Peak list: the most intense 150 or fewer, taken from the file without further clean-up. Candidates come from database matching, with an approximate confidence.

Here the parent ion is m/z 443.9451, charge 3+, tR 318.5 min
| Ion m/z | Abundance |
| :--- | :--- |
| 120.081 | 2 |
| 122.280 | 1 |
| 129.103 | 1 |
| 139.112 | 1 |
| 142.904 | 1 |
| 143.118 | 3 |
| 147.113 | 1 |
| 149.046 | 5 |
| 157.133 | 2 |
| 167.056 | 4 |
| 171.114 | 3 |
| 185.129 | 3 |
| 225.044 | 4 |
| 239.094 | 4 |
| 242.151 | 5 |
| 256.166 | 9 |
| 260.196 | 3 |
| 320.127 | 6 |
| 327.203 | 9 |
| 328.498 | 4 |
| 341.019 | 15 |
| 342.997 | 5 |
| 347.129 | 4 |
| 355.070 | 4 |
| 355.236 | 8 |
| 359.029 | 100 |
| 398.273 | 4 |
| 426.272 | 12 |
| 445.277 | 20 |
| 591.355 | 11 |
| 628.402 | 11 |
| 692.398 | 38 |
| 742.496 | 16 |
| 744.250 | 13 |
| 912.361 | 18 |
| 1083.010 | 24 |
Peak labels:
ion	m/z
y1-H2O	129.103
a2	143.118
y1	147.113
b2	171.114
b3	242.151
AAL internal	256.166
y2	260.196
TM[Oxidation]A internal	320.127
AALA internal	327.203
b4	355.236
b5	426.272
y5	591.355
y6-CH4SO	628.402
y6	692.398
Best hit: VAALAVLTM[Oxidation]ALLK [very strong]
Mods: oxidation on M9 | Theoretical neutral mass: 1328.8101 Da | Mass error: +2.5 ppm | Intensity explained: 32% | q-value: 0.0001 | Observed mass: 1328.813 Da | Order taken from the database: V1-A2, V6-L7, M9-L11

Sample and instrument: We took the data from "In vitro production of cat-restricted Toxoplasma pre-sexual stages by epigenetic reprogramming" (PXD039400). Species listed for the study: Homo sapiens and Toxoplasma gondii RH. Proteolytic enzyme: trypsin. Recorded on Q Exactive HF.